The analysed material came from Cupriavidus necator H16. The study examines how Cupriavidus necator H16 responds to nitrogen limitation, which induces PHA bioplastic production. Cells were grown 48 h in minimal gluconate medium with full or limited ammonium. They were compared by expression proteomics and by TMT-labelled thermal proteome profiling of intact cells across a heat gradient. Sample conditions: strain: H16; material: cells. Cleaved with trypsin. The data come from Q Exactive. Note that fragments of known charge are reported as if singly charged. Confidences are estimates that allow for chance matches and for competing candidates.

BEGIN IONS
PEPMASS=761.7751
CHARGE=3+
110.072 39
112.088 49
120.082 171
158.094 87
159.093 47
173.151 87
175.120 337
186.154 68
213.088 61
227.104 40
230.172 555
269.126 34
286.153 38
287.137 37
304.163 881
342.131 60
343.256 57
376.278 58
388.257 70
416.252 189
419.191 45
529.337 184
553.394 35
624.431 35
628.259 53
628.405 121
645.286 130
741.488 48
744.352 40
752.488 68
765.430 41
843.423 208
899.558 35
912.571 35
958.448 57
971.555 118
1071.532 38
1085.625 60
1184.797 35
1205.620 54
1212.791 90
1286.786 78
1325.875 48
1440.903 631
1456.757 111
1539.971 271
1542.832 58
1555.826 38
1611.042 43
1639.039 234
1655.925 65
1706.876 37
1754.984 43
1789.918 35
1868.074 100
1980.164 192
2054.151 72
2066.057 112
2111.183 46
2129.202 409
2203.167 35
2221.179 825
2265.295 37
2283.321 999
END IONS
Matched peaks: 175.120 [y1 +R], 304.163 [y2 +E], 419.191 [y3 +D], 645.286 [y5 +PE], 744.352 [y6 +V], 843.423 [y7 +V], 958.448 [y8 +D], 1071.532 [y9 +L], 1542.832 [y11 +NK[TMT6plex]], 1655.925 [y12 +L], 1754.984 [y13 +V], 1868.074 [y14 +L], 416.252 [b1 +[TMT6plex]-W], 529.337 [b2 +L], 628.405 [b3 +V], 741.488 [b4 +L], 1212.791 [b6 +NK[TMT6plex]], 1325.875 [b7 +L], 1440.903 [b8 +D], 1539.971 [b9 +V], 1639.039 [b10 +V], 1980.164 [b13 +PED], 158.094 [y1-NH3], 286.153 [y2-H2O], 287.137 [y2-NH3], 628.259 [y5-NH3], 388.257 [a1], 1184.797 [a6], 1611.042 [a10], 2283.321 [precursor], 227.104 [int(PE)], 342.131 [int(PED)], 112.088 [imm(R-NH3)], 159.093 [imm(W)], 230.172 [tag ion]
Peptide: [TMT6plex]-WLVLNK[TMT6plex]LDVVPEDER (prob. 99%)
Calculated monoisotopic mass: 2282.3040 Da | Error: -0.2 ppm | Backbone bonds with an ion: 12 of 14 | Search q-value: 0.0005 | Protein: GTPase Obg (obg, Q0K6P6) | Location: 280-294 | Organism: Cupriavidus necator | Observed mass: 2282.303 Da